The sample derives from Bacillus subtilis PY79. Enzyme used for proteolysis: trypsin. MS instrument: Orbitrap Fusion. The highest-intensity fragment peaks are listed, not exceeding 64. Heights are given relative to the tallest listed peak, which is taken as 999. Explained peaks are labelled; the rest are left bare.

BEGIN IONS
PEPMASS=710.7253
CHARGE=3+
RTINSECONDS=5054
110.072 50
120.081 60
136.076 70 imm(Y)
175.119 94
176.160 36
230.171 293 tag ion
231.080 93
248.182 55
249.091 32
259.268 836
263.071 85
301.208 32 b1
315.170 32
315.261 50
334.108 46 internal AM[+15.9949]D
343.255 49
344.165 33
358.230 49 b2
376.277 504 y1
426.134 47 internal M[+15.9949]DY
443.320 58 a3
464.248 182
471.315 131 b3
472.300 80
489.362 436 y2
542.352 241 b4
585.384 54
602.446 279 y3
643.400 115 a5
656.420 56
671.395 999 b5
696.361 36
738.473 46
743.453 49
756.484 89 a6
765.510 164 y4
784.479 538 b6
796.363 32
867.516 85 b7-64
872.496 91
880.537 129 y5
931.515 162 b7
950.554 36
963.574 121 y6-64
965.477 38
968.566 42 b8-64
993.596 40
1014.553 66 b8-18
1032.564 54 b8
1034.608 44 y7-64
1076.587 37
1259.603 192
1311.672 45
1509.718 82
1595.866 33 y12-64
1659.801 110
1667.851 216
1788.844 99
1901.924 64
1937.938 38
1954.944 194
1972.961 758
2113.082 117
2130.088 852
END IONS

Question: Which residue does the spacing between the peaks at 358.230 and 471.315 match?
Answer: Observed difference: 113.085. Matching residue: leucine or isoleucine (L/I). Residue mass: 113.084.

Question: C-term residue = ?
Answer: Residue: lysine (K).

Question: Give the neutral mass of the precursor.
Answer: The value is 2129.154 Da, the product of (m/z − 1.00728) and 3.

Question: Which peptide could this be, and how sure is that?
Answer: [+229.1629]-AGIAEIM[+15.9949]TAM[+15.9949]DYLIK[+229.1629] [99%]

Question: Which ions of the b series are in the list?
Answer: b1, b2, b3, b4, b5, b6, b7 and b8.

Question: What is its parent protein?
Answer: Peptidase T (pepT, P55179), residues 145 to 159.

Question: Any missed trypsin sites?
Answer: No missed cleavages.